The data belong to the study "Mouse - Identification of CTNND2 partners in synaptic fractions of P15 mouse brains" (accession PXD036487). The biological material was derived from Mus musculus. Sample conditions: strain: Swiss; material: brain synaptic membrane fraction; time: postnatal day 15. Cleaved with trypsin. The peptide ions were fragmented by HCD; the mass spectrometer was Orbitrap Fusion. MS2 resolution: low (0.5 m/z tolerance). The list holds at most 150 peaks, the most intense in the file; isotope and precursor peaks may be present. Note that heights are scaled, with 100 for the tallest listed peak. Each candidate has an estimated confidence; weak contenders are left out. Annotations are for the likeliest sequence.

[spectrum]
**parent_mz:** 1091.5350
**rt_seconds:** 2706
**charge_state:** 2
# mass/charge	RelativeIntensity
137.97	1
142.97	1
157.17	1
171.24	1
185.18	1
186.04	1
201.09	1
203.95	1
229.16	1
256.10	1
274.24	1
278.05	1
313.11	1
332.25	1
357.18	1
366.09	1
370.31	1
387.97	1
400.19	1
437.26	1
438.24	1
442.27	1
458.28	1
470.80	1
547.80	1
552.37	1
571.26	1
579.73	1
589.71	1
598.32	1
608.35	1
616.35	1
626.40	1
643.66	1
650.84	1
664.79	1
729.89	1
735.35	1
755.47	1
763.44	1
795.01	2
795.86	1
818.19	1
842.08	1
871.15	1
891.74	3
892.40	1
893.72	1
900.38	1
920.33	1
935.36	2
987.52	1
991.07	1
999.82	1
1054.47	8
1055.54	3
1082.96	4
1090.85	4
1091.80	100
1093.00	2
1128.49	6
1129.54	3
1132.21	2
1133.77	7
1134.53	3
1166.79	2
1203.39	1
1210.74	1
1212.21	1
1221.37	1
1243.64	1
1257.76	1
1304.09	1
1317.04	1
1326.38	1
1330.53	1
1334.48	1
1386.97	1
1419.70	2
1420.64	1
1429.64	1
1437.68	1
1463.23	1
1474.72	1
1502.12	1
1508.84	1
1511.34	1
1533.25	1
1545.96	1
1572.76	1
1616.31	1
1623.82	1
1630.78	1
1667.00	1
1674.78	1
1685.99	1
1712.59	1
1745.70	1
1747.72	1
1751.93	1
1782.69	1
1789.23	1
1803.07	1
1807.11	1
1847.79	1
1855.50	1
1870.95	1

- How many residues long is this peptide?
  18 residues.

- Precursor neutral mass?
  Subtract 1.00728 from the m/z and multiply the result by 2: 2181.055 Da.

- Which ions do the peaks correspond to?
  m/z 1054.47: y8
m/z 1128.49: b10
m/z 1082.96: p-H2O++
m/z 1055.54: y8 isotope
m/z 1129.54: b10 isotope
m/z 891.74: y14++
m/z 935.36: y15++
m/z 1419.70: y11
m/z 437.26: y3
m/z 900.38: b8
m/z 999.82: y16++
m/z 763.44: b7
m/z 552.37: y4
m/z 598.32: a6
m/z 1420.64: y11 isotope
m/z 735.35: a7
m/z 1630.78: b14
m/z 1745.70: b15
m/z 157.17: a2
m/z 608.35: b6-H2O
m/z 438.24: y3 isotope
m/z 1685.99: y13
m/z 626.40: b6
m/z 400.19: b4
m/z 313.11: b3
m/z 185.18: b2

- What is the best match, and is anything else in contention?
  ALQSPEHHIDPIYEDRVY 99%

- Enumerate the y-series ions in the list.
  y3, y4, y8, y11, y13, y14, y15 and y16.

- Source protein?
  Catenin delta-2 (Ctnnd2, O35927), residues 409 to 426.